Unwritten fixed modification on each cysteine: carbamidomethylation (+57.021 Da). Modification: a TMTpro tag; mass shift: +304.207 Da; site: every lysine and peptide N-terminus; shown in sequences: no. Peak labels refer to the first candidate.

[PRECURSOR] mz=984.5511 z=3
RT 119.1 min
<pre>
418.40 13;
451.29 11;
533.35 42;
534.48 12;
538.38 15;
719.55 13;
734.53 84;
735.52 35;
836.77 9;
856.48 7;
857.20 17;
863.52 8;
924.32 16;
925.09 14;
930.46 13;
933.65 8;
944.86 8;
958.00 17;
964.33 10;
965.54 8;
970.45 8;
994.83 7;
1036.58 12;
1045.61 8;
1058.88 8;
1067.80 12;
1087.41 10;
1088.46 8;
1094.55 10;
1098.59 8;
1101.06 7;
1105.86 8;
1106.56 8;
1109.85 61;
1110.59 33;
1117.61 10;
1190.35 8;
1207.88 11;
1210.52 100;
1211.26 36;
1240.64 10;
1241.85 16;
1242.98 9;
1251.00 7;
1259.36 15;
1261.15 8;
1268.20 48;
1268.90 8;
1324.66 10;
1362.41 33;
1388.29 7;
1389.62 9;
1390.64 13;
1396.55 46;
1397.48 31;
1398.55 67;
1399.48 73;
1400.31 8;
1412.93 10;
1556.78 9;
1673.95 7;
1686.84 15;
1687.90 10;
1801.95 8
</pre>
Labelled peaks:
451.29 → y1 +K
538.38 → y2 +S
734.53 → y4 +PV
863.52 → y5 +E
1240.64 → y8 +FET
924.32 → y11++ +SSK
1067.80 → y14++ +SSI
1117.61 → y15++ +V
1210.52 → y17++ +GE
418.40 → b1 +I
533.35 → b2 +N[Deamidated]
719.55 → b4 +GE
856.48 → b11++
930.46 → b12++ +F
994.83 → b13++ +E
1109.85 → b15++ +TE
1207.88 → b17++ +PV
1058.88 → y14-H2O++
534.48 → b2 13C
735.52 → y4 13C
Plausible peptides: {"IN[Deamidated]GEVSSISSKFETEPVSK": "95%"}
Elemental formula: C112[13C]21H218N24[15N]6O43; Bonds covered: 12 of 18; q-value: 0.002; From protein: CD2-associated protein (CD2AP, Q9Y5K6); Protein's organism: Homo sapiens; Measured neutral mass: 2950.631 Da; Stretches of unproven order: G3-E4, S6-I8, S9-K11, P16-V17

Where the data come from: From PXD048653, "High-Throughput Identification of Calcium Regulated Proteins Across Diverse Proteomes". Sampled organism(s): Homo sapiens. Experimental condition: strain: HEK293T; material: cell lysate, soluble fraction after heating; treatment: thermal gradient 42-62 °C (PISA); fraction: 3. Proteolysis: trypsin. Setup: Orbitrap Eclipse, CID. MS2 resolution: low (0.5 m/z tolerance).